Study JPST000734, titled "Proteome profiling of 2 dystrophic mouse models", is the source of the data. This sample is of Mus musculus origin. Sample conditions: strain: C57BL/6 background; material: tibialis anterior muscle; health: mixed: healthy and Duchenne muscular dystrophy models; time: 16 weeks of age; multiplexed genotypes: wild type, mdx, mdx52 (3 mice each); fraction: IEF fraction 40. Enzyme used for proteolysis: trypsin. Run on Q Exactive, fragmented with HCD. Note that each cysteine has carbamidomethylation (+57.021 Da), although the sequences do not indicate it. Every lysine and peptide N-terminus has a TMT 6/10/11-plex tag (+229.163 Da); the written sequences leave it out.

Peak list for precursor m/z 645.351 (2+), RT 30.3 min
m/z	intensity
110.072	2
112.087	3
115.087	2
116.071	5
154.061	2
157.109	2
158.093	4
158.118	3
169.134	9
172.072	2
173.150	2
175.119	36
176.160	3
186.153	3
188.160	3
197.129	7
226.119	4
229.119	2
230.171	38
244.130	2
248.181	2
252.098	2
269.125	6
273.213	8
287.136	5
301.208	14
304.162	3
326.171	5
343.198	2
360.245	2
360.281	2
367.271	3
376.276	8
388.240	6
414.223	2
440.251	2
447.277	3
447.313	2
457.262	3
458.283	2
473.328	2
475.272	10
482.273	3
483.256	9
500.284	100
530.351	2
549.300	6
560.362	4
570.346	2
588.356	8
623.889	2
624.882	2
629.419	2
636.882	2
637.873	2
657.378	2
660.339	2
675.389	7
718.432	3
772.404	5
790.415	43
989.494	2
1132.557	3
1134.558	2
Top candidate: ASSLSDPVER [99%]
Modified residues: only the fixed ones; Chemical formula: C51[13C]4H93N14[15N]O20; Calculated mass: 1288.6826 Da; Cleavages seen: 8 of 9; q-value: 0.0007; Protein: Oxysterol-binding protein-related protein 1 (Osbpl1a, Q91XL9); Protein positions: 593-602; Organism: Mus musculus; Measured neutral mass: 1288.687 Da; Order not fixed by the main ion series: P7-V8
Peak labels: y_1 +R = 175.12; y_2 +E = 304.16; y_4 +PV = 500.28; y_9 = 989.49; b_1 +A = 301.21; b_2 +S = 388.24; b_3 +S = 475.27; b_4 +L = 588.36; b_5 +S = 675.39; b_6 +D = 790.42; y_1-H2O = 157.11; y_1-NH3 = 158.09; y_2-NH3 = 287.14; y_4-H2O = 482.27; y_4-NH3 = 483.26; b_3-H2O = 457.26; b_4-H2O = 570.35; b_5-H2O = 657.38; b_6-H2O = 772.40; a_1 = 273.21; a_2 = 360.25; a_3 = 447.28; a_4 = 560.36; internal PV-CO = 169.13; internal PV = 197.13; internal VE = 229.12; internal PVE = 326.17; immonium R-NH3 = 112.09; whole tag = 230.17